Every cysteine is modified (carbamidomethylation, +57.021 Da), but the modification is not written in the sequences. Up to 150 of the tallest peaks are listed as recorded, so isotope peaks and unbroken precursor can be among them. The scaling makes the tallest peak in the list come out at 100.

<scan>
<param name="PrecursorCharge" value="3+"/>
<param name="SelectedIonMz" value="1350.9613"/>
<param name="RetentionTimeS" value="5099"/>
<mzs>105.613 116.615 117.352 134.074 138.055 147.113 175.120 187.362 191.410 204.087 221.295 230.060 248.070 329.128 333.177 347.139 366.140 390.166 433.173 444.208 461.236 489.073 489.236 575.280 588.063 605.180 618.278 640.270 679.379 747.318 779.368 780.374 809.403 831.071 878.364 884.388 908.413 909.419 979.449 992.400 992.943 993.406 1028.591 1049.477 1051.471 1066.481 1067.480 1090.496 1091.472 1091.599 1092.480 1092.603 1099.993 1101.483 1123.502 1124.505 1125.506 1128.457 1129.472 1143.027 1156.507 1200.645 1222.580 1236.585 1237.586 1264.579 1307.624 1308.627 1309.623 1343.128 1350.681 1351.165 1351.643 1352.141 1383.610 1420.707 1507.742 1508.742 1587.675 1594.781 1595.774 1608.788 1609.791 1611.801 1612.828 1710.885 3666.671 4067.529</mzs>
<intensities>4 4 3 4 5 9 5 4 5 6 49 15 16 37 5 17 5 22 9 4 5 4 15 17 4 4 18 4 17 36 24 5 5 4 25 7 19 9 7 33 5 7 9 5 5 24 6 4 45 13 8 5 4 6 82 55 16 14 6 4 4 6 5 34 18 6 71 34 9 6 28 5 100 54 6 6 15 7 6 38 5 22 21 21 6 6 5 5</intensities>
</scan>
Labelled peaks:
- y1+, 147.113
- b2-H2O+, 230.060
- b2+, 248.070
- b3-H2O+, 329.128
- y3+, 333.177
- b3+, 347.139
- int(PGYD), 433.173
- y4-NH3+, 444.208
- y4+, 461.236
- y5+, 575.280
- y7+, 779.368
- y7+ isotope, 780.374
- y8+, 908.413
- y8+ isotope, 909.419
- y9+, 979.449
- y10+, 1066.481
- y10+ isotope, 1067.480
- b21++, 1101.483
- y11+, 1123.502
- y11+ isotope, 1124.505
- y11+ 2nd isotope, 1125.506
- b22-H2O++, 1156.507
- y12+, 1236.585
- y12+ isotope, 1237.586
- y13+, 1307.624
- y13+ isotope, 1308.627
- y13+ 2nd isotope, 1309.623
- y14+, 1420.707
- y15+, 1507.742
- y15+ isotope, 1508.742
- b15+, 1587.675
- y16+, 1608.788
- y16+ isotope, 1609.791
Suggested sequence: CSVPGYDASGHVEDLAAEQNTQITSIAIGSAEGFNQADK
Match probability: 90%
Chemical formula: C170H264N48O65S; Precursor mass error: +1.8 ppm; Intensity explained: 47%; Bond coverage: 18 of 38; Taxon: Homo sapiens; Measured neutral mass: 4049.862 Da; Order taken from the database: C1-S2, P4-L15, A16-T21, Q22-I23, G33-F34, A37-D38

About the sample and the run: The material is from Homo sapiens. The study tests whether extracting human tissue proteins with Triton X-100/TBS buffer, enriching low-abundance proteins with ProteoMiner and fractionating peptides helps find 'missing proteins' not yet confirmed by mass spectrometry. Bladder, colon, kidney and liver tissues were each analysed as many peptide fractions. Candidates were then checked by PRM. Conditions of this sample: material: bladder tissue; method: LC-MS/MS, Q Exactive HF. The fragments were produced by HCD.